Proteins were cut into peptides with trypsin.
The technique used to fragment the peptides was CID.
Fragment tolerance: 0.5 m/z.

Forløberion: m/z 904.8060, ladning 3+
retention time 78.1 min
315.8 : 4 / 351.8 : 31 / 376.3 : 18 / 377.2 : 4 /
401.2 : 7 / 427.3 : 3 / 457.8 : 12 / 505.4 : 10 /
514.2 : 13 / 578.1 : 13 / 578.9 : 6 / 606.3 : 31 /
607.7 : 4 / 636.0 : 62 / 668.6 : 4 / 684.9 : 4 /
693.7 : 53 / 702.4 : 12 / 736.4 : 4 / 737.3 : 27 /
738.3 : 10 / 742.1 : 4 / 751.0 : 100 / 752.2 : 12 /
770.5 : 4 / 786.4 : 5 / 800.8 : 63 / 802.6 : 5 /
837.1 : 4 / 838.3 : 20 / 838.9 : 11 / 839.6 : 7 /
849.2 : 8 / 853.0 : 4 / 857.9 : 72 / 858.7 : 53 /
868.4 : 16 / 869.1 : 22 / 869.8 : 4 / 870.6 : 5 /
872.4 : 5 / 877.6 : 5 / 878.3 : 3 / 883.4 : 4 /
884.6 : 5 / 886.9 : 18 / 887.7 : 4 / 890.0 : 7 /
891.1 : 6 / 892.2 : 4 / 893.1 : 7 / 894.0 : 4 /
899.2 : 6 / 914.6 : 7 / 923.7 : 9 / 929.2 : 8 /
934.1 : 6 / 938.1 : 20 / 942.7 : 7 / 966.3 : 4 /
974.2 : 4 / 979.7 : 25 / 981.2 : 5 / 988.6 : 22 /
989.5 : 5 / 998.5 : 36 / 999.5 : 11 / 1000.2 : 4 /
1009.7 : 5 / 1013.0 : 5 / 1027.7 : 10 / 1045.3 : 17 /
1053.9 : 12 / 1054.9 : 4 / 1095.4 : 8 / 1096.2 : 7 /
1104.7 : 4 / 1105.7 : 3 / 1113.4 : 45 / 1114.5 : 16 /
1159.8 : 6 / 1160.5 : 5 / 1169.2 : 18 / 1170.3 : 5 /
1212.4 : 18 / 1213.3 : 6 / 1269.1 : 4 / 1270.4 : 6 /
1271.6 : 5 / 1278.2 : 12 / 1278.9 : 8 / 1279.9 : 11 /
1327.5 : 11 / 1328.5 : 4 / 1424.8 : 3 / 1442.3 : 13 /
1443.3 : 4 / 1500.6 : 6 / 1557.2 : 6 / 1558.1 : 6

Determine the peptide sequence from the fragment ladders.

The uncharged mass of the precursor at m/z 904.8060 (3+) is 2711.396 Da.

y series | from C-terminus | start H2O + H+ (19.018):
y1 376.3: +357.3 = K(+229.16)
y2 505.4: +129.1 = E
y3 606.3: +100.9 = T
y4 737.3: +131.0 = M
y5 838.3: +101.0 = T
y6 998.5: +160.2 = C(+57.02)
y7 1113.4: +114.9 = D
y8 1212.4: +99.0 = V
y9 1327.5: +115.1 = D
y10 1442.3: +114.8 = D
Whole peptide (MH+) minus the last y ion: 1270.1 = a stretch that the mass alone does not identify

b series, N-terminal end first, starting from the mass of a proton (1.007):
b2 702.4: +701.4 = a gap that could be D + K(+229.16), after taking off the terminal +229.16
b4 914.6: +212.2 = a gap that could be D + P, or L/I + V
b5 1027.7: +113.1 = L/I
b? 1500.6: +472.9 = a stretch that the mass alone does not identify

Across the two ladders, b 1027.7 to the complement of y 1442.3: 243.4 = a gap that could be D + Q, or E + N, or G + W, or R + S

Together the steps give {701.4}{212.2}L{243.4}DDVDC[+57.0215]TMTEK[+229.1629], with each open stretch written as its mass. Leu and Ile weigh the same, so both are written L.

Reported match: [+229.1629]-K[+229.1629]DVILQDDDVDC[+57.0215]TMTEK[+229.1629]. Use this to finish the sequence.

701.4: [+229.1629]-K[+229.1629]D, 701.448 by calculation
212.2: VI, 212.152 by calculation
243.4: QD, 243.086 by calculation
Peptide mass: 2711.397 Da (calculated).

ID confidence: confident
Peak annotations: b2 2+ = 351.8 | y1 = 376.3 | y1 isotope = 377.2 | b4 2+ = 457.8 | y2 = 505.4 | b5 2+ = 514.2 | y3 = 606.3 | b7 2+ = 636.0 | b8 2+ = 693.7 | b2 = 702.4 | y4 = 737.3 | y4 isotope = 738.3 | b9 2+ = 751.0 | b10 2+ = 800.8 | y5 = 838.3 | b11 2+ = 857.9 | b4 = 914.6 | b12 2+ = 938.1 | b13-H2O 2+ = 979.7 | b13 2+ = 988.6 | y6 = 998.5 | y6 isotope = 999.5 | b5 = 1027.7 | b14 2+ = 1053.9 | y7-H2O or b15-H2O 2+ = 1095.4 | b15 2+ = 1104.7 | y7 = 1113.4 | y7 isotope = 1114.5 | b16 2+ = 1169.2 | y8 = 1212.4 | y8 isotope = 1213.3 | y9 = 1327.5 | y9 isotope = 1328.5 | y10 = 1442.3 | y10 isotope = 1443.3 | b9 = 1500.6